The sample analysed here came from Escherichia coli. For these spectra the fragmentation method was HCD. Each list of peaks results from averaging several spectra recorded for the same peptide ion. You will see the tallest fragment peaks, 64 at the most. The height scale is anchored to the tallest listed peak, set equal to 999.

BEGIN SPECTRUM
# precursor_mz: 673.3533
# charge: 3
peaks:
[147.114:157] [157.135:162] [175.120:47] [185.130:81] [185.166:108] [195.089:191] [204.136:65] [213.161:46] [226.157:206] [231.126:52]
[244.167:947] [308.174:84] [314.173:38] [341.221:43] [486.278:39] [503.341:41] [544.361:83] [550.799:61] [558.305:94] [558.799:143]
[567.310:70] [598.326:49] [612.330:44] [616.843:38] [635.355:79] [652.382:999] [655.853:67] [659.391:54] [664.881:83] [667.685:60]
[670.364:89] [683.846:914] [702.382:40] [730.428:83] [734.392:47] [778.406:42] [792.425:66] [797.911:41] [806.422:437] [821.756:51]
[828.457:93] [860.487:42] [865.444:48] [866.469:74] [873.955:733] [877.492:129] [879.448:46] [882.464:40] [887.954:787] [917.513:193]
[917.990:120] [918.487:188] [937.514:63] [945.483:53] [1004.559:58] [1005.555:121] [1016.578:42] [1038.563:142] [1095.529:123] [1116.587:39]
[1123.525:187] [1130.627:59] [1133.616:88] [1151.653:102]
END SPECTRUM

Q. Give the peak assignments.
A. 147.114 = y1 +K; 244.167 = y2 +P; 683.846 = y13 2+; 652.382 = b6; 486.278 = b8 2+ +YR; 550.799 = b9 2+ +E; 670.364 = b12 2+ +PAA; 734.392 = b14 2+ +AG; 806.422 = b16 2+ +SG; 887.954 = b17 2+ +Y; 226.157 = y2-H2O; 635.355 = b6-NH3; 879.448 = b17-NH3 2+; 667.685 = parent-NH3 3+

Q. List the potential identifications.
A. RVAPLDYREPAAAGSGYPK
Match confidence: confident, 99%

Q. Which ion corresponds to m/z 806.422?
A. m/z 806.422, ion b16 2+, the first 16 residues (RVAPLDYREPAAAGSG), charge 2+.

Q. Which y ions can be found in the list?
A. y1, y2 and y13.

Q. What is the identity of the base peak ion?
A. Assignment for m/z 652.382: b6, i.e. the first 6 residues (RVAPLD), charge 1+.